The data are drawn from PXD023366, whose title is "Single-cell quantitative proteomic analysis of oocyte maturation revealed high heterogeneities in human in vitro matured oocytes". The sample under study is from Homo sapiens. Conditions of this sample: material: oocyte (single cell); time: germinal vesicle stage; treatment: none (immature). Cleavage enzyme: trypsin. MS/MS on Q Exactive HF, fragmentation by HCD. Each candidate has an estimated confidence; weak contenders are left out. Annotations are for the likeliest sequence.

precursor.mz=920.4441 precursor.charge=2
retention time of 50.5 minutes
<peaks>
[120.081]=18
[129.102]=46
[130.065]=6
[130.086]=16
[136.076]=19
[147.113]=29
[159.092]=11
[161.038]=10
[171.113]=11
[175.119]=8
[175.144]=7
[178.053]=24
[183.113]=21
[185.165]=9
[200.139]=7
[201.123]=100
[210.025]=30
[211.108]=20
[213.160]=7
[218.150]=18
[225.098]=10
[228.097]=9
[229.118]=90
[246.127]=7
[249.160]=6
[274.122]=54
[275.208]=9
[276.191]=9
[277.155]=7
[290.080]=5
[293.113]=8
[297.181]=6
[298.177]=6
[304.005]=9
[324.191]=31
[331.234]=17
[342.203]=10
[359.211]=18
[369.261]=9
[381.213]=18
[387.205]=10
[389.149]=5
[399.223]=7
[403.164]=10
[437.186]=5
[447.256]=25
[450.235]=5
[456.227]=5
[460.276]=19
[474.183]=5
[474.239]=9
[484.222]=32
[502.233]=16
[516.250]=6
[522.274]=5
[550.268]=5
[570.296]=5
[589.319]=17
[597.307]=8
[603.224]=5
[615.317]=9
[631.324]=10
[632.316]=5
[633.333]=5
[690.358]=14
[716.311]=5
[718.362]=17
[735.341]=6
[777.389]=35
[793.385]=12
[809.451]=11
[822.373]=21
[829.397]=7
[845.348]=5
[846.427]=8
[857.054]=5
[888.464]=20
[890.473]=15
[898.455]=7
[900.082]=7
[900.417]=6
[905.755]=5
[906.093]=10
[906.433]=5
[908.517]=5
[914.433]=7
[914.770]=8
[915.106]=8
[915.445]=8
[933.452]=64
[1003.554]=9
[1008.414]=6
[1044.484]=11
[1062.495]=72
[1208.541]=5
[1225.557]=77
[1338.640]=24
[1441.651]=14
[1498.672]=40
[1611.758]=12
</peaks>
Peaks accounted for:
mz,ion
147.11,y1 +K
218.15,y2 +A
331.23,y3 +L
460.28,y4 +E
589.32,y5 +E
718.36,y6 +E
846.43,y7 +Q
933.45,y8 +S
1062.50,y9 +E
1225.56,y10 +Y
1338.64,y11 +L
1441.65,y12 +C
1498.67,y13 +G
1611.76,y14 +L
229.12,b2 +EV
342.20,b3 +L
399.22,b4 +G
502.23,b5 +C
615.32,b6 +L
129.10,y1-H2O
130.09,y1-NH3
200.14,y2-H2O
829.40,y7-NH3
915.45,y8-H2O
1044.48,y9-H2O
1208.54,y10-NH3
211.11,b2-H2O
324.19,b3-H2O
381.21,b4-H2O
484.22,b5-H2O
597.31,b6-H2O
201.12,a2
474.24,a5
161.04,int(GC)
171.11,int(LG)
185.17,int(VL-CO)
213.16,int(VL)
249.16,int(LY-CO)
274.12,int(LGC)
277.16,int(LY)
293.11,int(YE)
387.21,int(LGCL)
437.19,int(GCLY)
474.18,int(ESQE)
136.08,immonium Y
Possible sequences:
1. EVLGCLYESQEEELAK (99%)
Molecular formula: C79H126N18O30S; Calculated monoisotopic mass: 1838.8608 Da; Error: +7.0 ppm; Explained intensity: 65%; Bond coverage: 14 of 15; Organism: Homo sapiens; Precursor neutral mass: 1838.874 Da